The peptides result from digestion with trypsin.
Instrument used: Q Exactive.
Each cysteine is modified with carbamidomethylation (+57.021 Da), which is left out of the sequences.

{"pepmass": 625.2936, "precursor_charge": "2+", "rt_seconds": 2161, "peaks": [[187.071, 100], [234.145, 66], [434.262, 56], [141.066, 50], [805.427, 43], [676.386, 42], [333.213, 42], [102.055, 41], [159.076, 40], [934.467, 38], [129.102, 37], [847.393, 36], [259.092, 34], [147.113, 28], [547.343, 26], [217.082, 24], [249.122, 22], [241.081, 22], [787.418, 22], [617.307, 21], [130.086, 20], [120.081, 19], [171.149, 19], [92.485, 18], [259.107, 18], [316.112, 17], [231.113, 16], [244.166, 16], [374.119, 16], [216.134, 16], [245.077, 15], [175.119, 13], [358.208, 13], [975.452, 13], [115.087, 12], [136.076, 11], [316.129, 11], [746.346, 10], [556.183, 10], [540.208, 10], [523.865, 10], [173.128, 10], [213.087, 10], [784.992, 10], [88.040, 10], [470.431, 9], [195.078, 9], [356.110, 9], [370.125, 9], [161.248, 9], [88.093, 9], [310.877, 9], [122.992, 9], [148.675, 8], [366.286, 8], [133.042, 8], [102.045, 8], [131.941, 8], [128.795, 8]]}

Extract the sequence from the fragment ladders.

The neutral mass of the precursor (m/z 625.2936, 2+) is 1248.573 Da.

The y series goes from the C-terminus, and its starting value is water plus a proton (19.018):
y1 147.113: +128.095 = K
y2 234.145: +87.032 = S
y3 333.213: +99.068 = V
y4 434.262: +101.049 = T
y5 547.343: +113.081 = L/I
y6 676.386: +129.043 = E
y7 805.427: +129.041 = E
y8 934.467: +129.040 = E
What remains between the final y ion and the whole peptide (MH+)? 315.11 = a gap (could be E + W, in either order)

b ions read from the N-terminal end; the starting point is a proton (1.007):
b(n) 187.071: +186.064 = a gap (could be W, or A + D, or E + G, in either order)
b(n) 316.112: +129.041 = E

That gives [186.064]EEEELTVSK; these steps do not settle the rest. Any L could be I.

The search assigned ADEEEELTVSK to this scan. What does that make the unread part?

186.064 Da is AD, whose residues add up to 186.064.
The whole peptide comes to 1248.572 Da, against 1248.573 measured.

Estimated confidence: 99%
Annotation:
88.04,imm D
102.06,imm E
129.10,y1-H2O
130.09,y1-NH3
147.11,y1
159.08,a2
187.07,b2
216.13,y2-H2O
217.08,internal DE-CO
234.15,y2
241.08,internal EE-H2O
245.08,internal DE
259.09,internal EE
316.11,b3
333.21,y3
356.11,internal DEE-H2O
374.12,internal DEE
434.26,y4
547.34,y5
556.18,b5-H2O
676.39,y6
787.42,y7-H2O
805.43,y7
934.47,y8